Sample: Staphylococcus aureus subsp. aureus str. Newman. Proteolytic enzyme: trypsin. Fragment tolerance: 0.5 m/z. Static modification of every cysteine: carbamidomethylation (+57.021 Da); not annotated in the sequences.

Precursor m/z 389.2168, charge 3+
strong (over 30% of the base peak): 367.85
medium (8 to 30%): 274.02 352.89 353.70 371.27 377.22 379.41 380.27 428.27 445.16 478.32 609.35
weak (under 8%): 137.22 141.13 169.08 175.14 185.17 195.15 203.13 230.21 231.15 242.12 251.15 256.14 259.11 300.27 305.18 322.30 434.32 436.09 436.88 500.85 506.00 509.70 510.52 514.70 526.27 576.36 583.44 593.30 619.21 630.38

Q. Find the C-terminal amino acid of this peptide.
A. R (arginine).

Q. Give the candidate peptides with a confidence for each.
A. M[+15.9949]EQVDLIK[+8.0142]R[+10.0083]
Confidence in the match: 0.98

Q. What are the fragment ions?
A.
mz,ion
185.17,y1
259.11,b2-H2O
274.02,y4++
377.22,a3
445.16,y7++
500.85,y8-H2O++
509.70,y8++

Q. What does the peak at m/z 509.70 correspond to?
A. The peak at m/z 509.70 is y8++: the last 8 residues (EQVDLIKR), charge 2+.

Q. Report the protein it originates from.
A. HTH-type transcriptional regulator MgrA (mgrA, P0C1S0), residues 76 to 84.

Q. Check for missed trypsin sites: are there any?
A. There are none.